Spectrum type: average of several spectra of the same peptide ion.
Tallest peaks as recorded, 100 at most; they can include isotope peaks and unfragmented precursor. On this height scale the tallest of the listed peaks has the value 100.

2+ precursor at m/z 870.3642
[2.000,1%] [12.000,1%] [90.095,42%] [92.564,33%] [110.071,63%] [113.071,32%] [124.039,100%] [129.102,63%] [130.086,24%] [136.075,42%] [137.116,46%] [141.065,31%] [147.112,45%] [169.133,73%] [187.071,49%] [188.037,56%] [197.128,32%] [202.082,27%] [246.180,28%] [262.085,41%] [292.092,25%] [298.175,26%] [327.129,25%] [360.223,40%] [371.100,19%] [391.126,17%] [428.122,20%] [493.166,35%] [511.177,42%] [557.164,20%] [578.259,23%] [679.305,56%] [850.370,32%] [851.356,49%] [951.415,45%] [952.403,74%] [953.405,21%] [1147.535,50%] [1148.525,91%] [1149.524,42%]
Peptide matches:
1. GM(+15.99)GESNPVTGN(+0.98)TCDNVK (strong)
2. GM(+15.99)GESN(+0.98)PVTGNTCDNVK (very weak)
Modifications: oxidation on M2 and deamidation on N11
Share of listed intensity explained: 44%
Bonds covered: 10 of 16
Source protein: Outer membrane protein A (ompA, P0A910)
Location: 299-315
Taxon: Escherichia coli
Stretches of unproven order: G1-G3, S5-N6, P7-V8, G10-N11, C13-D14
Interpreted peaks (first sequence): y1 (147.112), y2 (246.180), y3 (360.223), y5 (578.259), y6 (679.305), y8 (851.356), y9 (952.403), y11 (1148.525), b3 (262.085), b4 (391.126), y1-H2O (129.102), y1-NH3 (130.086), b2-CH4SO (141.065), b4-CH4SO (327.129), PVT internal (298.175), y9 isotope (953.405), y11 isotope (1149.524)

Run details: Species sampled: Escherichia coli. The spectra were recorded with HCD fragmentation.